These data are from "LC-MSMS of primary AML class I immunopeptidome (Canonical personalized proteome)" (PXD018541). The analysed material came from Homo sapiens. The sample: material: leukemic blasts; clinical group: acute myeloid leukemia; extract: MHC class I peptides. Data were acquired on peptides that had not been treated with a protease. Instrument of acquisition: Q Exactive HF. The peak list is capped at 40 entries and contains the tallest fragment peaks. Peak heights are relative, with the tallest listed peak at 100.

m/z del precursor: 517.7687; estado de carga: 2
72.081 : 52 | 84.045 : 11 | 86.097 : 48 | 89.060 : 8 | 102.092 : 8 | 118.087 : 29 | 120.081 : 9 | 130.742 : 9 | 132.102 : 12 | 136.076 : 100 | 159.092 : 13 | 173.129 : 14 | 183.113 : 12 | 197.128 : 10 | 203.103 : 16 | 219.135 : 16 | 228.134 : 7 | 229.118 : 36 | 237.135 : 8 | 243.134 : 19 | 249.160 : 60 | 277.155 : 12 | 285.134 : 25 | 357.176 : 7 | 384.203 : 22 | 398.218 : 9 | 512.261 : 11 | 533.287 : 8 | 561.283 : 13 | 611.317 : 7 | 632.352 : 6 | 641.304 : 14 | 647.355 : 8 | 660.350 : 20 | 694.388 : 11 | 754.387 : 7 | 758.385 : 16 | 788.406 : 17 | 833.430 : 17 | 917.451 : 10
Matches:
  YLFHVQEV 0.99
Modifications: none; Chemical formula: C50H71N11O13; Error: -0.4 ppm; Matched intensity: 74%; Backbone bonds with an ion: 6 of 7; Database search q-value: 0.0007; Species: Homo sapiens
Ions assigned:
136.08,immonium Y
249.16,a2
72.08,immonium V
86.10,immonium L/I
229.12,y2-H2O
118.09,y1
285.13,FH internal
384.20,FHV internal
660.35,b5
788.41,b6
758.39,y6
561.28,b4
277.16,b2
512.26,FHVQ internal
84.05,immonium E-H2O
917.45,b7
120.08,immonium F
398.22,LFH internal
533.29,a4
237.14,HV internal
357.18,y3-H2O
611.32,y5
228.13,VQ internal
632.35,a5